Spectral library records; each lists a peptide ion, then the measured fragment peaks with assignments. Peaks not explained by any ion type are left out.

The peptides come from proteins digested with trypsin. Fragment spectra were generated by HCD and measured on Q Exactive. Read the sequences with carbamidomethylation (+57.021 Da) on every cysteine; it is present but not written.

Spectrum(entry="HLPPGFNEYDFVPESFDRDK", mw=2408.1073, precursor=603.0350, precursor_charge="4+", peaks={102.055: (8.5, "immonium E"), 110.071: (21.9, "immonium H"), 120.081: (100.0, "immonium F"), 129.102: (10.6, "y1-H2O"), 130.086: (5.1, "y1-NH3"), 136.075: (39.4, "immonium Y"), 147.113: (6.2, "y1"), 155.081: (2.4, "internal PG"), 195.112: (1.0, "internal PP"), 199.108: (5.2, "internal PE-CO"), 207.112: (3.0, "internal SF-CO"), 216.098: (3.3, "internal NE-CO"), 223.155: (11.2, "a2"), 226.081: (4.8, "internal NE-H2O"), 227.102: (7.0, "internal PE"), 235.107: (12.8, "internal SF"), 244.092: (4.6, "internal NE"), 251.103: (1.0, "internal YD-CO"), 251.149: (17.5, "b2"), 252.133: (17.5, "internal PPG"), 262.118: (2.6, "internal FN"), 263.102: (11.6, "internal DF"), 279.097: (7.8, "internal YD"), 302.150: (1.0, "internal PGF"), 399.202: (8.8, "internal PPGF"), 418.240: (4.9, "y3"), 426.165: (4.9, "internal YDF"), 497.232: (5.4, "y8++"), 502.276: (14.6, "b5"), 513.243: (3.6, "internal PPGFN"), 533.269: (1.3, "y4"), 621.348: (2.8, "a6"), 642.289: (4.4, "internal PPGFNE"), 649.346: (7.6, "b6"), 750.344: (2.0, "y6-NH3"), 763.378: (2.6, "b7"), 767.366: (9.6, "y6"), 892.426: (2.0, "b8"), 896.406: (4.9, "y7"), 975.445: (2.6, "y8-H2O"), 993.462: (37.4, "y8")})
Match confidence: confident